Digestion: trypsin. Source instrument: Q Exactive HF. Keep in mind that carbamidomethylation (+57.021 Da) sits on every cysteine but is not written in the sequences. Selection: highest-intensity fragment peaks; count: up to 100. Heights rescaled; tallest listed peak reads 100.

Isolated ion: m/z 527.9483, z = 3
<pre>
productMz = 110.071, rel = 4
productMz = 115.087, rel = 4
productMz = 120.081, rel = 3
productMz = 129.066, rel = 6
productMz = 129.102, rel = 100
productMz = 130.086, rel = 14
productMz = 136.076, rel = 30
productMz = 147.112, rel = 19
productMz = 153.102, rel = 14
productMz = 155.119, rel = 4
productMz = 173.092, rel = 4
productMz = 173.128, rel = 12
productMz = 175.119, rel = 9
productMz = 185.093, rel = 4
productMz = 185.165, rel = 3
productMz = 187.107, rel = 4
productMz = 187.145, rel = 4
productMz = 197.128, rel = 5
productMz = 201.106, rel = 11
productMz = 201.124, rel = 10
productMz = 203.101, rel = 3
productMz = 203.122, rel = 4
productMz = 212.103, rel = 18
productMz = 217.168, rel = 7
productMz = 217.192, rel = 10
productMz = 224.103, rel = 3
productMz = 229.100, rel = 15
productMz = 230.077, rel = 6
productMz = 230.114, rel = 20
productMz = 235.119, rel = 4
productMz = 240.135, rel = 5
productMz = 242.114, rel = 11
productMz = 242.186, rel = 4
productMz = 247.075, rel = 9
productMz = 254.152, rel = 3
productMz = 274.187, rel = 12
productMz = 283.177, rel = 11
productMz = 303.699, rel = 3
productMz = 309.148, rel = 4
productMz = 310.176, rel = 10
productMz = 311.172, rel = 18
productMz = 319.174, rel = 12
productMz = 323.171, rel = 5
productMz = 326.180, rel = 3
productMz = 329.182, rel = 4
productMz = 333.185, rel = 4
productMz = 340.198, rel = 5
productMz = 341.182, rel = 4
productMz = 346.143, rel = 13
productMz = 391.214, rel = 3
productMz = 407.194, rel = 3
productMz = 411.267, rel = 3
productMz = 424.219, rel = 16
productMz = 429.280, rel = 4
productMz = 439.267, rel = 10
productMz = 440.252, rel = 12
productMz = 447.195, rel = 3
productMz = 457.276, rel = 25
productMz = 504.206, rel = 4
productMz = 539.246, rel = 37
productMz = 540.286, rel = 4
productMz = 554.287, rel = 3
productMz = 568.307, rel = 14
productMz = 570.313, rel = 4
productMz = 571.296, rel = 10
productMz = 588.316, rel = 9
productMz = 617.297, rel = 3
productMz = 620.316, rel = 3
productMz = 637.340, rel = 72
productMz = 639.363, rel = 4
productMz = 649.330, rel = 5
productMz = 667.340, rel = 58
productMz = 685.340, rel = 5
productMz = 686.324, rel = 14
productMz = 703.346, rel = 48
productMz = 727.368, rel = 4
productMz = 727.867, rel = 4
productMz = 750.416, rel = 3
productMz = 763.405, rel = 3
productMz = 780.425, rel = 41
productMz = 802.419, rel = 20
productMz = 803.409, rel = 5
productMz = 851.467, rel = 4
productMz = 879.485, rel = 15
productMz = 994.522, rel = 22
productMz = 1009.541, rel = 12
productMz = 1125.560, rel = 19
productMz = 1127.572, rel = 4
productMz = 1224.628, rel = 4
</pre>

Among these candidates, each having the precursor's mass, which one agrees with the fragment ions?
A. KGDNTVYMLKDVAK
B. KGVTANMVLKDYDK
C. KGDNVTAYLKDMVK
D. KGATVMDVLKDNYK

Option D, KGATVMDVLKDNYK. The b and y ion matches total 2 for A, 6 for B, 2 for C and 16 for D.

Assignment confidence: almost certain, 99%
Labelled peaks:
- b(3)-H2O^2, 120.081
- internal GA, 129.066
- y(1)-H2O, 129.102
- y(1)-NH3, 130.086
- imm(Y), 136.076
- y(1), 147.112
- internal AT, 173.092
- internal TV-CO, 173.128
- internal TV, 201.124
- internal GAT-H2O, 212.103
- internal DN, 230.077
- internal GAT, 230.114
- b(3)-NH3, 240.135
- internal LK, 242.186
- internal MD, 247.075
- y(2), 310.176
- internal GATV, 329.182
- b(4)-H2O, 340.198
- b(4)-NH3, 341.182
- internal VMD, 346.143
- y(3)-NH3, 407.194
- y(3), 424.219
- a(5), 429.280
- b(5)-H2O, 439.267
- y(7)^2, 440.252
- b(5), 457.276
- y(4), 539.246
- b(6)-H2O, 570.313
- b(6)-NH3, 571.296
- b(6), 588.316
- y(5)-H2O, 649.330
- y(5), 667.340
- b(7)-H2O, 685.340
- b(7)-NH3, 686.324
- b(7), 703.346
- y(13)^2, 727.368
- y(13)^2 isotope, 727.867
- y(6)-NH3, 763.405
- y(6), 780.425
- b(8), 802.419
- y(7), 879.485
- y(8), 994.522
- y(9), 1125.560
- y(10), 1224.628